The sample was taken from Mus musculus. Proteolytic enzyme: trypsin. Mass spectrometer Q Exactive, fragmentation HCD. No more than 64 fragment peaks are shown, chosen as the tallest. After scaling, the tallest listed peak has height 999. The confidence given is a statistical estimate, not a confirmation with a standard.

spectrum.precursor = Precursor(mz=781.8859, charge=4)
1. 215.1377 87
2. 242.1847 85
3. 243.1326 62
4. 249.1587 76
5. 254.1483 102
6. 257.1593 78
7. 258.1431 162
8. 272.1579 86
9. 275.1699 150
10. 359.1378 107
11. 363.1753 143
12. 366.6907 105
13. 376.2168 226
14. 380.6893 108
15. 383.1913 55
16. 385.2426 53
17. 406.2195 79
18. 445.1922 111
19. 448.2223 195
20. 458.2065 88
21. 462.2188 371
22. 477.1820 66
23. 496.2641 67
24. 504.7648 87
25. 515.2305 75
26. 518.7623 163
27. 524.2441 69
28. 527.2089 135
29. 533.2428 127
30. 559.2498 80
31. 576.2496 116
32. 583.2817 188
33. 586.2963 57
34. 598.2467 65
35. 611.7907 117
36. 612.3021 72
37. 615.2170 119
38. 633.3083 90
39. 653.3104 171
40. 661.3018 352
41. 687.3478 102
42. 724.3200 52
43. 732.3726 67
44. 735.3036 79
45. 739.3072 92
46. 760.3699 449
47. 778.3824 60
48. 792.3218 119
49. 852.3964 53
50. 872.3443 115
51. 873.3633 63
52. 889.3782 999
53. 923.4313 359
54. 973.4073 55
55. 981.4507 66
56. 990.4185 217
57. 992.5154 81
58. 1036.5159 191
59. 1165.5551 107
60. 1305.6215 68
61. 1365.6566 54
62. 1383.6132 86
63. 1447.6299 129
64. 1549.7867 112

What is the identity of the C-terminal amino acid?
Lysine, symbol K.

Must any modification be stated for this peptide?
Yes, it is modified: oxidation on M18 and trioxidation on C25.

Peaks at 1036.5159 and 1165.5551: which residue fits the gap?
That is a gap of 129.0392, so it matches glutamate (E) (residue mass 129.0426).

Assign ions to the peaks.
275.1699 y2 +QK
376.2168 y3 +T
527.2089 y4 +C[Trioxidation]
598.2467 y5 +A
735.3036 y6 +H
792.3218 y7 +G
889.3782 y8 +P
445.1922 y8++
990.4185 y9 +T
1447.6299 y13
724.3200 y13++
272.1579 b3 +ALS
524.2441 b5 +DH
661.3018 b6 +H
760.3699 b7 +V
380.6893 b7++
923.4313 b8 +Y
462.2188 b8++
1036.5159 b9 +L
518.7623 b9++
1165.5551 b10 +E
583.2817 b10++
611.7907 b11++ +G
1549.7867 b14 +TLL
257.1593 y2-H2O
258.1431 y2-NH3
872.3443 y8-NH3
973.4073 y9-NH3
254.1483 b3-H2O
1305.6215 b12-H2O
653.3104 b12-H2O++
633.3083 a6
732.3726 a7
215.1377 internal-TL
242.1847 internal-LK
243.1326 internal-LE
359.1378 internal-PNM[Oxidation]
363.1753 internal-PGHA
385.2426 internal-GTLL
458.2065 internal-PNM[Oxidation]V
477.1820 internal-SDHH
559.2498 internal-PNM[Oxidation]VT
615.2170 internal-PGHAC[Trioxidation]T

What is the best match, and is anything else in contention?
- ALSDHHVYLEGTLLKPNM[Oxidation]VTPGHAC[Trioxidation]TQK - 90%

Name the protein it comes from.
Fructose-bisphosphate aldolase A (Aldoa, P05064), residues 216 to 243; the same sequence is also encoded elsewhere (other genes: 1).

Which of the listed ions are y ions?
y2, y3, y4, y5, y6, y7, y8, y9 and y13.

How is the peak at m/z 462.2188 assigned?
The identity of the m/z 462.2188 peak is b8++: the first 8 residues (ALSDHHVY), charge 2+.